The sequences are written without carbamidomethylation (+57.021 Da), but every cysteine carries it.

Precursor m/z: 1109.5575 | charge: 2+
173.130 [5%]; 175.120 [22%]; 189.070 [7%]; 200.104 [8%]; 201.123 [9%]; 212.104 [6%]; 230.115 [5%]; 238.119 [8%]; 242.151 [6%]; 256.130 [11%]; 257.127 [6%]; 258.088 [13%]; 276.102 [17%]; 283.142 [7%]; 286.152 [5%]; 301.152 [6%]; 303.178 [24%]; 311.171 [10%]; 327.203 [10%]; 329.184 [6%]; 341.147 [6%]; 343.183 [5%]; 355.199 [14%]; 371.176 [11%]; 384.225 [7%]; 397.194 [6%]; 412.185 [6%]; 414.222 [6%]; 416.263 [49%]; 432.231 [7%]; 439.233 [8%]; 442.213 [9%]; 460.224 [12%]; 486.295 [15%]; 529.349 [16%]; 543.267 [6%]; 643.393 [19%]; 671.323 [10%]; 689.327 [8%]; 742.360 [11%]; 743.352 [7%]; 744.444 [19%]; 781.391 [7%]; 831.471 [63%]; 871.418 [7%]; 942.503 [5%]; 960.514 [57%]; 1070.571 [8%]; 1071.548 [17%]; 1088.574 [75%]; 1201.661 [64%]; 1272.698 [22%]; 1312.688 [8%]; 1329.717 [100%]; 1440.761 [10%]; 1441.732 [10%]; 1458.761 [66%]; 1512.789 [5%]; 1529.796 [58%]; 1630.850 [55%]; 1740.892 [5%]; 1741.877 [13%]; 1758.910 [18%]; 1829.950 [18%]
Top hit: GMSLAQTAEGALQESTNILQR
Certainty: almost certain
Modified residues: none
Elemental formula: C91H156N28O34S
Theoretical neutral mass: 2217.1059 Da
Precursor error: -2.5 ppm
Explained intensity: 89%
Bonds covered: 19 of 20
Source protein: Flagellin (fliC, Q884Y7)
Measured neutral mass: 2217.100 Da
Specificity: one end was not made by the enzyme
Order taken from the database: G1-M2
Peaks accounted for:
173.130 → SL-28 internal
175.120 → y1
189.070 → b2
200.104 → AQ internal
201.123 → SL internal
212.104 → QT-18 internal
230.115 → QT internal
242.151 → LQ internal
258.088 → b3-18
276.102 → b3
283.142 → AQT-18 internal
286.152 → y2-17
301.152 → AQT internal
303.178 → y2
311.171 → TNI-18 internal
329.184 → TNI internal
371.176 → b4-18
416.263 → y3
432.231 → a5
442.213 → b5-18
460.224 → b5
529.349 → y4
643.393 → y5
671.323 → b7-18
689.327 → b7
742.360 → b8-18
743.352 → b8-17
744.444 → y6
831.471 → y7
942.503 → y8-18
960.514 → y8
1070.571 → y9-18
1071.548 → y9-17
1088.574 → y9
1201.661 → y10
1272.698 → y11
1312.688 → y12-17
1329.717 → y12
1440.761 → y13-18
1441.732 → y13-17
1458.761 → y13
1512.789 → y14-17
1529.796 → y14
1630.850 → y15
1740.892 → y16-18
1741.877 → y16-17
1758.910 → y16
1829.950 → y17

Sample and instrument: The study sought Arabidopsis apoplastic proteases that cleave bacterial flagellin at the C-terminus of the flg22 epitope. Proteins secreted into submerged culture medium were separated by native two-dimensional electrophoresis, active gel pieces were found with a fluorescence-quenching substrate and identified by in-gel digestion proteomics. Flagellin digests made with medium from wild-type and subtilase mutant plants were compared, and the leaf apoplast proteome was compared with the submerged culture medium proteome. Conditions of this sample: organism: Arabidopsis thaliana; strain: Columbia; material: submerged culture medium; genotype: wild type; medium: B5 liquid medium with 1% sucrose; extract: Lys-C/trypsin digest. Digestion enzyme: trypsin. For these measurements the instrument was Q Exactive and fragmentation was done by HCD.